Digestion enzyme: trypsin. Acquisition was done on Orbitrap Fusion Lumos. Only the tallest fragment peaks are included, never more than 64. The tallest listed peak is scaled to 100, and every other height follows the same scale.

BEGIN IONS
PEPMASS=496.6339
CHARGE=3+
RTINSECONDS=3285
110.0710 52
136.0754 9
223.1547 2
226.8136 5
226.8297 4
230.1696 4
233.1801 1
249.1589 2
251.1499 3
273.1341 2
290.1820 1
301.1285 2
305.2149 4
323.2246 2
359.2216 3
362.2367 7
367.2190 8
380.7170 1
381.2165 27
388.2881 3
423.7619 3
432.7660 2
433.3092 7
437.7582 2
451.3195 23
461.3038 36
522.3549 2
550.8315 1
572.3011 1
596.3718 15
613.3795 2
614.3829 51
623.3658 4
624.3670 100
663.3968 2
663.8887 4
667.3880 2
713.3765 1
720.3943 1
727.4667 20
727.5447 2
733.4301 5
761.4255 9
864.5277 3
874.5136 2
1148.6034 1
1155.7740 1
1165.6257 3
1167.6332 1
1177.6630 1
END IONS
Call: [+304.2071]-GVYHLYK[+304.2071]
Confidence: high
Other candidates: none in contention
Formula: C59[13C]14H112N12[15N]4O16
Calculated monoisotopic mass: 1486.8793 Da
Mass error: +0.4 ppm
Explained intensity: 85%
Bonds covered: 6 of 6
Neutral mass: 1486.880 Da
Peak annotations:
110.0710	H immonium
136.0754	Y immonium
223.1547	HL-CO internal
251.1499	HL internal
273.1341	YH-CO internal
301.1285	YH internal
305.2149	tag ion
362.2367	b1
381.2165	b4++
432.7660	y4++
433.3092	a2
437.7582	b5++
451.3195	y1
461.3038	b2
596.3718	a3
614.3829	y2
624.3670	b3
727.4667	y3
733.4301	a4
761.4255	b4
864.5277	y4
874.5136	b5